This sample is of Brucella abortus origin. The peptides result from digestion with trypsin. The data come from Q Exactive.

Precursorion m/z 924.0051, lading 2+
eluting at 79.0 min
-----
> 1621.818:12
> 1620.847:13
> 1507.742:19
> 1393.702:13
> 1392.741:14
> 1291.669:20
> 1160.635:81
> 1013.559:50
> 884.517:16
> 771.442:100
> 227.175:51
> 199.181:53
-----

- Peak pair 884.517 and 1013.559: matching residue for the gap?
  The gap is 129.042, which matches glutamate (E), residue mass 129.043.

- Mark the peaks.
  199.18 a2+
227.18 b2+
771.44 y7+
884.52 y8+
1013.56 y9+
1160.64 y10+
1291.67 y11+
1507.74 y13+

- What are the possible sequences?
  ILLDTMFELPTLEGVR - confident, 99%

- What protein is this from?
  ATP-dependent Clp protease ATP-binding subunit ClpX (clpX, Q9L7X5), residues 378 to 393.

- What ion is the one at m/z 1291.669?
  m/z 1291.669 corresponds to y11+, i.e. the last 11 residues (MFELPTLEGVR), charge 1+.

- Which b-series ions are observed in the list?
  b2.